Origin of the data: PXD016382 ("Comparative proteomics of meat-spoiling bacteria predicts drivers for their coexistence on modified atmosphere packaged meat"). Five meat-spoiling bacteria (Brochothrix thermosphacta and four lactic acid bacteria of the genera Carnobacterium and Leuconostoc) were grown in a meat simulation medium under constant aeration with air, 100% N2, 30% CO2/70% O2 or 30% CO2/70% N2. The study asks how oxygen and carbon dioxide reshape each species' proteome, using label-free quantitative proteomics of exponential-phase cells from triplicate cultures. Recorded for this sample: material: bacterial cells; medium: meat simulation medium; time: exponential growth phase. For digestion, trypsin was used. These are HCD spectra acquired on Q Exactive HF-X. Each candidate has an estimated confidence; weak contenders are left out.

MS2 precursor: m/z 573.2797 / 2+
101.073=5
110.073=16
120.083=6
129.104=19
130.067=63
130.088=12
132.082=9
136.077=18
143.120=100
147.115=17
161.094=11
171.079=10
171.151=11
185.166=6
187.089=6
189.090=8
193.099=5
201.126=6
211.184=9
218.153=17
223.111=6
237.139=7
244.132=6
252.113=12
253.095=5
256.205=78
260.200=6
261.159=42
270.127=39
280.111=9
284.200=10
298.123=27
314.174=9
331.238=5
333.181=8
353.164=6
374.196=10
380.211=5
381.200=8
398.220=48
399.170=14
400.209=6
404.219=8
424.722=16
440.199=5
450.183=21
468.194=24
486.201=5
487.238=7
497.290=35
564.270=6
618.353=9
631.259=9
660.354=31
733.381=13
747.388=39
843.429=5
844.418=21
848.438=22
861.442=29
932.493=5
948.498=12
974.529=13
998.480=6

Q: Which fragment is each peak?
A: 147.115: y1+ +K | 261.159: y2+ +N | 398.220: y3+ +H | 497.290: y4+ +V | 660.354: y5+ +Y | 747.388: y6+ +S | 374.196: y6++ | 848.438: y7+ +T | 424.722: y7++ | 298.123: b2+ +(pyro)-QW | 399.170: b3+ +T | 486.201: b4+ +S | 129.104: y1-H2O+ | 130.088: y1-NH3+ | 244.132: y2-NH3+ | 380.211: y3-H2O+ | 280.111: b2-H2O+ | 468.194: b4-H2O+ | 631.259: b5-H2O+ | 270.127: a2+ | 564.270: precursor-H2O++ | 161.094: internal TS-CO | 171.079: internal TS-H2O | 189.090: internal TS | 237.139: internal VH | 252.113: internal HN | 487.238: internal SYVH | 101.073: imm(Q) | 110.073: imm(H) | 136.077: imm(Y)

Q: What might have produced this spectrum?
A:
* (pyro)-QWTSYVHNK	99%